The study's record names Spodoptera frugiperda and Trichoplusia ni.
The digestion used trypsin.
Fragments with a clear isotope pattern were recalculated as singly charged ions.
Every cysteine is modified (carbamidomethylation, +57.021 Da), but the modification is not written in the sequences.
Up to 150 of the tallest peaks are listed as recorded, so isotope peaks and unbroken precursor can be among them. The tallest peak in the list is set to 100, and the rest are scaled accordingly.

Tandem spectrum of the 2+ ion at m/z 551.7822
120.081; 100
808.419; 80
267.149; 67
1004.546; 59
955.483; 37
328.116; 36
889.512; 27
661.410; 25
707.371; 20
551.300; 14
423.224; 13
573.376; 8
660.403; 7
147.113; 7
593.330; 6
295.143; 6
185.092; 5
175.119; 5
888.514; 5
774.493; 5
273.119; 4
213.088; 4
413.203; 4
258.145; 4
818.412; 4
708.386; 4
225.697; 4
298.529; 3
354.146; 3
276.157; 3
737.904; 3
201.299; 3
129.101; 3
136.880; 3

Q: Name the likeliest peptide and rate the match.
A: FFTNGLFEK
How sure: very strong

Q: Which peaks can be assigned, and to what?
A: y1 +K (147.11), y2 +E (276.16), y3 +F (423.22), y5 +GL (593.33), y6 +N (707.37), y7 +T (808.42), y8 +F (955.48), b2 +FF (295.14), y1-H2O (129.10), y2-H2O (258.15), a2 (267.15), TNG internal (273.12), F immonium (120.08)

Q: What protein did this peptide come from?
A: Multiple inositol polyphosphate phosphatase 1 (LOC113505659, A0A7E5WVS7, Trichoplusia ni), residues 171 to 179; the same sequence is also encoded elsewhere (other genes: 1).

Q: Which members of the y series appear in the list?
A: y1, y2, y3, y5, y6, y7 and y8.

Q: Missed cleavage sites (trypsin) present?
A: No, none.